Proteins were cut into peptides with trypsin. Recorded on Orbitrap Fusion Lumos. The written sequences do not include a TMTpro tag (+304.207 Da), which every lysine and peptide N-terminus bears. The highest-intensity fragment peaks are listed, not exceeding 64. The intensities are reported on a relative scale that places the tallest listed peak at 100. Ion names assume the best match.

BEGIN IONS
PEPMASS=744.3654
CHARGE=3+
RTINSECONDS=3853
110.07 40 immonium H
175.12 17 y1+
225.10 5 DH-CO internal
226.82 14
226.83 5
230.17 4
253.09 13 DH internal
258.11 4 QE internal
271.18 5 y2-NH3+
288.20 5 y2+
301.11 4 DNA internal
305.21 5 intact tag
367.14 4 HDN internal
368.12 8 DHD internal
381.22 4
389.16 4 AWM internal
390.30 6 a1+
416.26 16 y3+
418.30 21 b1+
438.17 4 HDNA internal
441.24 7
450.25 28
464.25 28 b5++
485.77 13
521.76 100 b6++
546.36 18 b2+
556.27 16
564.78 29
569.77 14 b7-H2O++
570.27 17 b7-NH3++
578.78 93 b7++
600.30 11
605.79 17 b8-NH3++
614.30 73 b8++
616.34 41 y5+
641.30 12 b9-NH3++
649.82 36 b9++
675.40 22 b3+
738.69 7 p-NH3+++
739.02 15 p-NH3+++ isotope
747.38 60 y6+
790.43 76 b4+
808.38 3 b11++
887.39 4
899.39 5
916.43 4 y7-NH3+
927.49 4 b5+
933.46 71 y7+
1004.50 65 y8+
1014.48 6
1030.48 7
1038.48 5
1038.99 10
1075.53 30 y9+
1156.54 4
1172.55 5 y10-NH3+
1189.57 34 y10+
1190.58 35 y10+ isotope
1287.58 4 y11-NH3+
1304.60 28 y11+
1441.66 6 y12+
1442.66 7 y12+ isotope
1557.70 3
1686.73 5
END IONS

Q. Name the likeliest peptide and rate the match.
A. LQEDHDNAAWMAEQLR
Posterior probability: 99%

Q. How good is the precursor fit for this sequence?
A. The computed m/z is 744.3660; the error is therefore -0.8 ppm.